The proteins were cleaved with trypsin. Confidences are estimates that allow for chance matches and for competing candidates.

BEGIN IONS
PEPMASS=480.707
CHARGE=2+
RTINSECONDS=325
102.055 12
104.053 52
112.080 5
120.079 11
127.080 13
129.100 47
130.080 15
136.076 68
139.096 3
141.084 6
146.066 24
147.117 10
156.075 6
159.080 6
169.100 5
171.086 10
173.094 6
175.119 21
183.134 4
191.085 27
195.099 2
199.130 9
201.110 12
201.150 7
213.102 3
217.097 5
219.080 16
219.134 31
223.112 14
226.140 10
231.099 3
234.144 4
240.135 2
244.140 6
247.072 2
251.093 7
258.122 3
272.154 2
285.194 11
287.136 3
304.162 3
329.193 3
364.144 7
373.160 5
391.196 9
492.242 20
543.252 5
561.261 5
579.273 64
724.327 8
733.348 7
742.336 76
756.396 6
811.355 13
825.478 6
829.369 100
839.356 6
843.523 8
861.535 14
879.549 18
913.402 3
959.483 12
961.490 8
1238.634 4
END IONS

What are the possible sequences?
* MSYSTSER - 0.99

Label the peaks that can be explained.
102.06 -> immonium E | 104.05 -> immonium M | 136.08 -> immonium Y | 175.12 -> y1 | 191.09 -> a2 | 219.08 -> b2 | 287.14 -> y2-NH3 | 304.16 -> y2 | 391.20 -> y3 | 492.24 -> y4 | 561.26 -> y5-H2O | 579.27 -> y5 | 724.33 -> y6-H2O | 742.34 -> y6 | 811.36 -> y7-H2O | 829.37 -> y7

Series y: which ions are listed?
y1, y2, y3, y4, y5, y6 and y7.

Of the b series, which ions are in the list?
b2.

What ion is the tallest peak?
The signal at m/z 829.369 is annotated y7: the last 7 residues (SYSTSER), charge 1+.

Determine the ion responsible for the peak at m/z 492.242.
The peak at m/z 492.242 is the ion y4, which here means the last 4 residues (TSER), charge 1+.